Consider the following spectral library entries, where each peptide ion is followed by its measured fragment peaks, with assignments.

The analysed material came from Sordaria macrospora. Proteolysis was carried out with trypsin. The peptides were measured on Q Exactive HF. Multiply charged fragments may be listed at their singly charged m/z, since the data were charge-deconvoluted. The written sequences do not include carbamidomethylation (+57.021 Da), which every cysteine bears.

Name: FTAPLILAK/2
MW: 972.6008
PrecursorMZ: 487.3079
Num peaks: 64
70.066 9 immonium P
72.082 12
74.061 2 immonium T
84.045 2
84.082 7 immonium K-NH3
86.097 24 immonium L/I
101.072 2
102.056 2
110.072 2
120.081 100 immonium F
129.103 9 y1-H2O
130.065 2
130.087 5 y1-NH3
136.076 6
141.102 4 internal AP-CO
145.098 4 internal TA-CO
147.113 11 y1
155.082 2 internal TA-H2O
159.092 4
169.097 4 internal AP
171.150 4
173.094 3 internal TA
173.129 4
175.120 5
176.107 48
183.150 8 internal PL-CO
186.092 6
199.181 3 internal LI-CO
200.140 2 y2-H2O
201.125 3 y2-NH3
203.119 3
205.097 3
211.145 19 internal PL
215.140 2
218.150 8 y2
221.129 44 a2
227.176 4 internal LI
231.113 64 b2-H2O
243.134 4
249.124 17 b2
282.182 11 internal APL
296.233 2
302.150 13 b3-H2O
324.229 24 internal PLI
331.234 21 y3
365.218 2
367.271 7
383.232 2 internal TAPL
395.266 17 internal APLI
409.319 3
437.312 12 internal PLIL
444.319 15 y4
466.303 3
478.305 1 precursor-H2O²⁺
480.355 6
496.316 2
508.351 13 internal PLILA
557.403 6 y5
579.391 3
591.390 2
654.457 68 y6
725.494 34 y7
773.466 2
826.542 11 y8
Estimated probability: 99%

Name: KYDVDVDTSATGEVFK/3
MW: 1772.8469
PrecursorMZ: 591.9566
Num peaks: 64
129.103 29 y1-H2O
130.087 9 y1-NH3
133.061 8
136.076 21 immonium Y
143.118 6
147.113 16 y1
159.076 8
171.077 7
171.113 11
173.128 6
175.119 9
187.108 10
189.088 7
199.181 98
201.124 8
215.103 10
215.139 12
217.082 7
227.176 33
229.118 8
242.150 9
243.133 8
244.166 9
246.145 7
279.098 7
286.140 8 internal GEV
288.119 7 internal TGE
294.182 25 y2
330.129 13 internal DVD
332.230 11
355.071 19
393.251 10 y3
432.283 9
506.264 10 b4
553.348 7
557.340 7
574.323 8
579.317 25 y5
594.329 6
621.289 36 b5
628.397 40
628.402 8
680.363 39 y6
699.445 10
720.362 24 b6
733.385 7 y7-H2O
741.396 18
751.400 27 y7
757.424 10
758.427 12
820.414 8 y8-H2O
828.482 16
835.383 27 b7
838.402 14
871.513 9
921.592 12
939.570 8
940.477 6
941.515 7
957.472 8
957.497 100
1070.551 6
1070.583 10
1071.569 6
Estimated probability: 99%